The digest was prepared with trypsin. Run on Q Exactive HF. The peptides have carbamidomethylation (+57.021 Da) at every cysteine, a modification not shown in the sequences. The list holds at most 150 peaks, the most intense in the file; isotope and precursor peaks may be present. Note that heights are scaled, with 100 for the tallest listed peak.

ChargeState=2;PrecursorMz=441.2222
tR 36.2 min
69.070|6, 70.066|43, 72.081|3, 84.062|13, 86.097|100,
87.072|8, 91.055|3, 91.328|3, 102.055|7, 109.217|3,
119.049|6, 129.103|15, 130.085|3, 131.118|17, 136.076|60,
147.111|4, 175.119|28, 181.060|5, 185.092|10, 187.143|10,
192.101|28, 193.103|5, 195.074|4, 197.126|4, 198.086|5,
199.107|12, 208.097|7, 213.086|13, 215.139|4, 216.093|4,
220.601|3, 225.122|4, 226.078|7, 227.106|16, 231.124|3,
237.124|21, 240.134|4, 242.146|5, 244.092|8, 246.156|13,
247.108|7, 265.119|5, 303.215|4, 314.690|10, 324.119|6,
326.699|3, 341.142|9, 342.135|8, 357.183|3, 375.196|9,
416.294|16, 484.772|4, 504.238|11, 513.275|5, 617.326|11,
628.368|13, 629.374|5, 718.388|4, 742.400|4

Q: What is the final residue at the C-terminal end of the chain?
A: R = arginine.

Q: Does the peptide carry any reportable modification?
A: No reportable modification.

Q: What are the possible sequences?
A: YTLEEAR [98%]

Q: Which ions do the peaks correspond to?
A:
86.097 → Imm-L/I
102.055 → Imm-E
136.076 → Imm-Y
175.119 → y1
187.143 → int TL-CO
197.126 → int TL-H2O
215.139 → int TL
237.124 → a2
246.156 → y2
247.108 → b2-H2O
265.119 → b2
357.183 → y3-H2O
375.196 → y3
504.238 → y4
617.326 → y5

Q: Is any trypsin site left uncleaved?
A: No missed sites.

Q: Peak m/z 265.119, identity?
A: What appears at m/z 265.119 is b2, namely the first 2 residues (YT), charge 1+.

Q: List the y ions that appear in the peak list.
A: y1, y2, y3, y4 and y5.